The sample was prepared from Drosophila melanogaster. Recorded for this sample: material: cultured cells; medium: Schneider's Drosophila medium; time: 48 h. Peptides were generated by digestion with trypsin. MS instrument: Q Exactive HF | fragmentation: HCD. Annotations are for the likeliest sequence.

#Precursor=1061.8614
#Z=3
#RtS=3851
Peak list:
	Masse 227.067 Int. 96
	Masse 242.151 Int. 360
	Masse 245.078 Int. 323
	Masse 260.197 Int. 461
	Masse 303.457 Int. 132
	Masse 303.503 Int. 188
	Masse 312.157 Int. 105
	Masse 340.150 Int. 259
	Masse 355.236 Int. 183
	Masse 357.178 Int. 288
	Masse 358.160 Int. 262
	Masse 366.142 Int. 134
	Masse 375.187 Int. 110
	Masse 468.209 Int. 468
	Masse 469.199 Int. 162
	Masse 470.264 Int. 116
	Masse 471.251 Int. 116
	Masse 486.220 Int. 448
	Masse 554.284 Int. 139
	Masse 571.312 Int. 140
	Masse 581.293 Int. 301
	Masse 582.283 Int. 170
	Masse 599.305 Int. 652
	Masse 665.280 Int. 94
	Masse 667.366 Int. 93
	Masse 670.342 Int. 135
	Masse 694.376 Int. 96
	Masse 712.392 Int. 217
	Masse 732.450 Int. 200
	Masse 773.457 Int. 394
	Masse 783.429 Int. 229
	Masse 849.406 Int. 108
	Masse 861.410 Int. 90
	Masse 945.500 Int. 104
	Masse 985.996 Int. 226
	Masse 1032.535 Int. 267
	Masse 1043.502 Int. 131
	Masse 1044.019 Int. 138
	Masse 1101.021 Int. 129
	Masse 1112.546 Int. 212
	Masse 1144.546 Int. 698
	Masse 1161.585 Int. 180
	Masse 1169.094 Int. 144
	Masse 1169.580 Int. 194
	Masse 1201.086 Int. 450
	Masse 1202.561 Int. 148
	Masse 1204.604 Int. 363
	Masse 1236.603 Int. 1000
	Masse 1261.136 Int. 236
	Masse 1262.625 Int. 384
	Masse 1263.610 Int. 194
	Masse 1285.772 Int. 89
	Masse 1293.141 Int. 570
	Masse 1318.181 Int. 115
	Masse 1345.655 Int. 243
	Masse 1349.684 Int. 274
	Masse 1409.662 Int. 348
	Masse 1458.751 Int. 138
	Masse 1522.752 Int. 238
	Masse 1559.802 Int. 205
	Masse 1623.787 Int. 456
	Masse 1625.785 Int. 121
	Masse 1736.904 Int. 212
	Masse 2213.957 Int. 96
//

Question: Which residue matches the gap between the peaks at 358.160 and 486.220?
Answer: For a gap of 128.060, the match is glutamine (Q), with residue mass 128.059.

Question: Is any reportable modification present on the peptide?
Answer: Yes. Modification list: oxidation on M17.

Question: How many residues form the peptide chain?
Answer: A total of 28 residues.

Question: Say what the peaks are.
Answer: 227.07: b(2)-H2O | 242.15: internal LQ | 245.08: b(2) | 260.20: y(2) | 340.15: b(3)-H2O | 355.24: internal LQL | 357.18: internal DLQ | 358.16: b(3) | 468.21: b(4)-H2O | 469.20: b(4)-NH3 | 470.26: internal DLQL | 486.22: b(4) | 571.31: a(5) | 581.29: y(10)²⁺ | 582.28: b(5)-NH3 | 599.31: b(5) | 694.38: b(6)-H2O | 712.39: b(6) | 773.46: y(6) | 783.43: b(7) | 945.50: y(8) | 986.00: y(17)²⁺ | 1032.54: y(9) | 1043.50: y(18)²⁺ | 1101.02: y(19)²⁺ | 1112.55: y(20)-CH4SO²⁺ | 1144.55: y(20)²⁺ | 1161.59: y(10) | 1201.09: y(21)²⁺ | 1204.60: y(22)-CH4SO²⁺ | 1236.60: y(22)²⁺ | 1261.14: y(23)-CH4SO²⁺ | 1262.63: y(11) | 1293.14: y(23)²⁺ | 1349.68: y(24)²⁺ | 1409.66: y(12) | 1458.75: y(13)-CH4SO | 1522.75: y(13) | 1559.80: y(14)-CH4SO | 1623.79: y(14) | 1736.90: y(15)

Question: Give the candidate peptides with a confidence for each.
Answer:
1. EDLQLIAISDDSFLTLM[Oxidation]TESGDLREDLK	99%

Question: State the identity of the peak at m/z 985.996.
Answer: m/z 985.996: y(17)²⁺, the last 17 residues (SFLTLMTESGDLREDLK), charge 2+.

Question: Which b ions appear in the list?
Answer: b2, b3, b4, b5, b6 and b7.